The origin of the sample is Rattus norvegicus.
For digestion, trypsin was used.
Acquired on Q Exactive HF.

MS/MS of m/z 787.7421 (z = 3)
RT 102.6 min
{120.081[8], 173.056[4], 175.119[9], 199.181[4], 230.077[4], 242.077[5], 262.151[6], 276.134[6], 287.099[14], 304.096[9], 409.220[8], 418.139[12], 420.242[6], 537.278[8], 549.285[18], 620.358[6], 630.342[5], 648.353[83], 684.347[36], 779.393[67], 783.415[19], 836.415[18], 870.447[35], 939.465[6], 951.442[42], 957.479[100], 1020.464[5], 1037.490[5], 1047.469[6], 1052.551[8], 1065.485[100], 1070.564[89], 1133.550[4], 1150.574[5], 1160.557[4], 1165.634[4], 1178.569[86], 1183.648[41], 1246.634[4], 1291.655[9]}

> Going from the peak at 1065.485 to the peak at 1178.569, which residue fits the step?
The spacing of 113.084 matches leucine or isoleucine (L/I), whose residue mass is 113.084.

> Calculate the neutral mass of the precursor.
2360.204 Da, i.e. (m/z − 1.00728) × 3.

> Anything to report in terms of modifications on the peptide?
Yes: a TMTpro tag on the N-terminus.

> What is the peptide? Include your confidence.
(tmtpro)-DEVMGDNLLLSSVFQFSR (very strong)

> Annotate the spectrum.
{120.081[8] [Imm-F], 173.056[4] [internal GD], 175.119[9] [y1], 199.181[4] [?], 230.077[4] [internal DN], 242.077[5] [?], 262.151[6] [y2], 276.134[6] [internal FQ], 287.099[14] [internal GDN], 304.096[9] [internal MGD], 409.220[8] [y3], 418.139[12] [internal MGDN], 420.242[6] [b1], 537.278[8] [y4], 549.285[18] [b2], 620.358[6] [a3], 630.342[5] [b3-H2O], 648.353[83] [b3], 684.347[36] [y5], 779.393[67] [b4], 783.415[19] [y6], 836.415[18] [b5], 870.447[35] [y7], 939.465[6] [y8-H2O], 951.442[42] [b6], 957.479[100] [y8], 1020.464[5] [?], 1037.490[5] [a7], 1047.469[6] [b7-H2O], 1052.551[8] [y9-H2O], 1065.485[100] [b7], 1070.564[89] [y9], 1133.550[4] [?], 1150.574[5] [a8], 1160.557[4] [b8-H2O], 1165.634[4] [y10-H2O], 1178.569[86] [b8], 1183.648[41] [y10], 1246.634[4] [?], 1291.655[9] [b9]}

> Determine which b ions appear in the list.
b1, b2, b3, b4, b5, b6, b7, b8 and b9.

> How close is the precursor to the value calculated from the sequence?
Against the calculated m/z of 787.7408, the error is +1.6 ppm.